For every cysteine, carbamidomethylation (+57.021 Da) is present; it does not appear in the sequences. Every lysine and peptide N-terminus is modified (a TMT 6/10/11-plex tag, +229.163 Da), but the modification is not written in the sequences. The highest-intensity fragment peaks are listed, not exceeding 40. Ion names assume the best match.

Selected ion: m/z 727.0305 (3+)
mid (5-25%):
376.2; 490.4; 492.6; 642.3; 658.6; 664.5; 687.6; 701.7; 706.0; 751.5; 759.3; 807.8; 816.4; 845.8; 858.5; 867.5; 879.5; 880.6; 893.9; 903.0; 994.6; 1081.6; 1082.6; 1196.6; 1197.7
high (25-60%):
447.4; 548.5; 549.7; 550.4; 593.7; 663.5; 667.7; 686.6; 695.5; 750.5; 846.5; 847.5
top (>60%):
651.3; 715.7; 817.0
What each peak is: b9^2+ = 651.3, b10^2+ = 715.7, y5 = 750.5, b7^2+ = 549.7, y3 = 548.5, b5 = 846.5, b8^2+ = 593.7, y2 = 447.4, b4 = 686.6, y4 = 663.5, y10^2+ = 667.7, y6 = 879.5, y8 = 1081.6, b11^2+ = 759.3, b2 = 490.4, y13^2+ = 845.8, y8 iso1 = 1082.6, y5 iso1 = 751.5, y6 iso1 = 880.6, y7 = 994.6, b12^2+ = 816.4, b4 iso1 = 687.6, y10-H2O^2+ or a4 = 658.6, b6^2+ = 492.6, y4 iso1 = 664.5, y9 = 1196.6
First choice: LFPVCHDSDESDTAK
Confidence: 99%
Precursor error: +1.3 ppm
Explained intensity: 69%
Cleavages seen: 11 of 14
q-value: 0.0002
From protein: DNA (cytosine-5)-methyltransferase 3A (DNMT3A, Q9Y6K1)
Measured neutral mass: 2178.070 Da
Order not shown by the fragments: L1-F2, P3-V4, A14-K15

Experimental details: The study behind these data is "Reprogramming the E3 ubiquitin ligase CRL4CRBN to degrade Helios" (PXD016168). organism=Homo sapiens. Conditions of this sample: run type: fraction series; strain: Jurkat; material: cells; health: T-cell acute lymphoblastic leukemia cell line; time: 4 hours; tmt channels: vehicle (DMSO) x3, ALV1 1 µM, ALV2 1 µM; fraction: 16. Enzyme: trypsin. Acquisition: CID on Orbitrap Fusion Lumos. Low-resolution MS/MS; allow 0.5 m/z on fragment masses.